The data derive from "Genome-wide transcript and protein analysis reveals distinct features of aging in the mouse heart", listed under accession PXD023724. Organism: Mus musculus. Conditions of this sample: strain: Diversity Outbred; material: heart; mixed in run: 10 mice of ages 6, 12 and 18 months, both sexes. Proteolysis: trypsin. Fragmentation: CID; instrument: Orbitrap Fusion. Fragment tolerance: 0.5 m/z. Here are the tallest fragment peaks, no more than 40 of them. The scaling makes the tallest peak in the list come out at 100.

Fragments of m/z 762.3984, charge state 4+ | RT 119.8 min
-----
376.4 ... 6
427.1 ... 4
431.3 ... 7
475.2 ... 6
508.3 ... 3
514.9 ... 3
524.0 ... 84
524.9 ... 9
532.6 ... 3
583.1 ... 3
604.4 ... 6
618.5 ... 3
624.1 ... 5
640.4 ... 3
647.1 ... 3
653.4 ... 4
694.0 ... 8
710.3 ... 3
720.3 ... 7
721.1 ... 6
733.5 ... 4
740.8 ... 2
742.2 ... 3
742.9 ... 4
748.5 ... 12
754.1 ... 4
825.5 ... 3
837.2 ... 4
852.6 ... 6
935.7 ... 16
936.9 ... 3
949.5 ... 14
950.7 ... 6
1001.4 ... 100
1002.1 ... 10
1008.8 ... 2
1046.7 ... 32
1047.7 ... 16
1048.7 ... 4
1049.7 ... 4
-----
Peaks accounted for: 376.4 (y1+ +K[+229.1629]); 640.4 (y3+ +TY); 852.6 (y5+ +PD); 949.5 (y6+ +P); 1046.7 (y7+ +P); 524.0 (y7++); 935.7 (b15++); 1001.4 (b16++ +M); 1047.7 (y7+ isotope)
Best candidate: [+229.1629]-VRAEPTPSPQFPFADMPPPDTYK[+229.1629], fairly confident
Formula: C135[13C]8H214N30[15N]2O39S
Mass error: -1.0 ppm
Intensity explained: 65%
Bonds covered: 6 of 22
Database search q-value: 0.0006
Protein: Titin (Ttn, A2ASS6)
Organism: Mus musculus
Order taken from the database: V1-D15, P19-D20, T21-Y22